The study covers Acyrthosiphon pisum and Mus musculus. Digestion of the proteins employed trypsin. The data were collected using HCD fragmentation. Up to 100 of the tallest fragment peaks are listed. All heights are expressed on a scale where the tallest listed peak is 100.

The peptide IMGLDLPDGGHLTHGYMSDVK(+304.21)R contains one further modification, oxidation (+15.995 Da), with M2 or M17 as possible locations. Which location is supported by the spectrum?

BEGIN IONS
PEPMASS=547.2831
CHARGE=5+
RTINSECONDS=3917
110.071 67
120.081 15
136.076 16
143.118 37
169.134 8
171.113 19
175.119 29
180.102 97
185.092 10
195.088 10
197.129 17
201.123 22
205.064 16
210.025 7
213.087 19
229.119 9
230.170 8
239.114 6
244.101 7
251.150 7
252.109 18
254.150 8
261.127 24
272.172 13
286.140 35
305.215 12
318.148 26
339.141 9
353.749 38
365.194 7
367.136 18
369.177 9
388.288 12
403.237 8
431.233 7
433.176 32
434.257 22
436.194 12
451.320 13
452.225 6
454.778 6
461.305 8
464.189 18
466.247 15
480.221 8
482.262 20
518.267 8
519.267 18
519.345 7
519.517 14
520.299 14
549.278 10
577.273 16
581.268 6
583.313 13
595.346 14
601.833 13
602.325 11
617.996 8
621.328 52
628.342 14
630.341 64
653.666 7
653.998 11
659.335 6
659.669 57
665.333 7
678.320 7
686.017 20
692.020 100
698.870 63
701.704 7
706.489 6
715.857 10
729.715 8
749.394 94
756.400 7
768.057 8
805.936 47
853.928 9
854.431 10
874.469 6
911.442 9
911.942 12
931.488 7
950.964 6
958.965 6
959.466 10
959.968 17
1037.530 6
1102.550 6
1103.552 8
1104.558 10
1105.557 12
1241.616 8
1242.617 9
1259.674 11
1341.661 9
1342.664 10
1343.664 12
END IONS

M2 bears the modification, and the peptide is IM(+15.99)GLDLPDGGHLTHGYMSDVK(+304.21)R. On the basis of y8^2 at 630.341, y16^3 at 692.020 and y10^2 at 749.394, the site that fits is M2, not M17.

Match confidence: secure
Labelled peaks: [(110.071, "immonium H"), (136.076, "immonium Y"), (143.118, "internal GL-CO"), (171.113, "internal GL"), (175.119, "y1"), (185.092, "internal PD-CO"), (195.088, "internal GH"), (197.129, "b2-CH4SO"), (201.123, "internal LD-CO"), (205.064, "internal M(+15.99)G"), (213.087, "internal PD"), (229.119, "internal LD"), (239.114, "internal TH"), (251.150, "internal HL"), (252.109, "internal GGH"), (254.150, "b3-CH4SO"), (261.127, "b2"), (286.140, "internal GLD"), (305.215, "intact tag"), (318.148, "b3"), (353.749, "y3^2"), (365.194, "internal GGHL"), (367.136, "internal DGGH"), (403.237, "a4"), (431.233, "b4"), (433.176, "internal M(+15.99)GLD"), (454.778, "y5^2"), (464.189, "internal PDGGH"), (466.247, "y9^3"), (482.262, "b5-CH4SO"), (520.299, "y6^2"), (577.273, "internal PDGGHL"), (583.313, "y12^3"), (595.346, "b6-CH4SO"), (601.833, "y7^2"), (602.325, "y13^3"), (621.328, "y14^3"), (630.341, "y8^2"), (659.669, "y15^3"), (692.020, "y16^3"), (698.870, "y9^2"), (706.489, "y3"), (729.715, "y17^3"), (749.394, "y10^2"), (756.400, "b7"), (768.057, "y18^3"), (805.936, "y11^2"), (874.469, "y12^2"), (931.488, "y14^2"), (1037.530, "y16^2"), (1259.674, "y8")]